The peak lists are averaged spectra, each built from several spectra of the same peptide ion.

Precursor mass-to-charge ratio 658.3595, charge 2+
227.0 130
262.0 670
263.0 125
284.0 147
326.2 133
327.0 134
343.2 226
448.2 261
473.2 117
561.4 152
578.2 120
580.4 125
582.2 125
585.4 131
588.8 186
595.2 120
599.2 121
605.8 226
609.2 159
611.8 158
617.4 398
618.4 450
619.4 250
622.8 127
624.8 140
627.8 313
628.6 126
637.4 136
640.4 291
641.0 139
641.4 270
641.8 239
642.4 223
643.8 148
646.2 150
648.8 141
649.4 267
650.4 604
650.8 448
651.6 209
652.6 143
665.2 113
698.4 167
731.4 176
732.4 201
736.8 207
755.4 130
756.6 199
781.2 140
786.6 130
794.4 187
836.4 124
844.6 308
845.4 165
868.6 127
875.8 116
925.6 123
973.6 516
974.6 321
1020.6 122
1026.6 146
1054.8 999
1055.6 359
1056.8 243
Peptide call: WRELLGLGESR [near certain]
Modified residues: none; Calculated monoisotopic mass: 1314.7044 Da; Share of listed intensity explained: 38%; Bonds covered: 8 of 10
Peak identities: 262.0 = y2, 448.2 = y4, 561.4 = y5, 618.4 = y6, 731.4 = y7, 844.6 = y8, 973.6 = y9, 343.2 = b2, 585.4 = b4, 698.4 = b5, 755.4 = b6, 868.6 = b7, 925.6 = b8, 1054.8 = b9, 326.2 = b2-NH3, 649.4 = parent-H2O 2+, 845.4 = y8 M+1, 974.6 = y9 M+1

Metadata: The biological source of the sample is Danio rerio. MS/MS fragmentation: CID. Expect fragment mass errors of up to 0.5 m/z.